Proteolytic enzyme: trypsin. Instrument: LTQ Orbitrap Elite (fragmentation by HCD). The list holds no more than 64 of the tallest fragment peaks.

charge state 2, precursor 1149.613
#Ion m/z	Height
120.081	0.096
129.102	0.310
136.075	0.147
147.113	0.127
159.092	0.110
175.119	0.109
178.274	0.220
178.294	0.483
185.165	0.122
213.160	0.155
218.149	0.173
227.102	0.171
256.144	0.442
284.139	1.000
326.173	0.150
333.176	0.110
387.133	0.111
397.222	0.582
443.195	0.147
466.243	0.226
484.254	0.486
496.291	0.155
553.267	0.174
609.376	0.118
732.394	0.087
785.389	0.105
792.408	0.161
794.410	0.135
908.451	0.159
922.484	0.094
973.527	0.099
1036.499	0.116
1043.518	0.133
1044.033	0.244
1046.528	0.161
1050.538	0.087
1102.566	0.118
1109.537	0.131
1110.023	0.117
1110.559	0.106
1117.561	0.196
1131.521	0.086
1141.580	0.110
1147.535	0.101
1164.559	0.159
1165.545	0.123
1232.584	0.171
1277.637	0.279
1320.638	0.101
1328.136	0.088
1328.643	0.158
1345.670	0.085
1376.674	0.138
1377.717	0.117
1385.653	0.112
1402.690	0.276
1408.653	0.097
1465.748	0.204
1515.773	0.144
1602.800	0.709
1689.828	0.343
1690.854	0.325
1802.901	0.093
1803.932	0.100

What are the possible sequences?
VLPWLSPEVLQQNLQGYDAK [0.99]

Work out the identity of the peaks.
* 147.113 = y1
* 218.149 = y2
* 333.176 = y3
* 553.267 = y5
* 794.410 = y7
* 908.451 = y8
* 1036.499 = y9
* 1164.559 = y10
* 1277.637 = y11
* 1602.800 = y14
* 1689.828 = y15
* 1802.901 = y16
* 1043.518 = y18 2+
* 213.160 = b2
* 496.291 = b4
* 609.376 = b5
* 129.102 = y1-H2O
* 1147.535 = y10-NH3
* 185.165 = a2
* 326.173 = internal PEV
* 397.222 = internal LPW
* 484.254 = internal PWLS
* 136.075 = Imm-Y
* 159.092 = Imm-W

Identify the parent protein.
STE20-related kinase adapter protein alpha (Strada, Q3UUJ4), residues 240 to 259.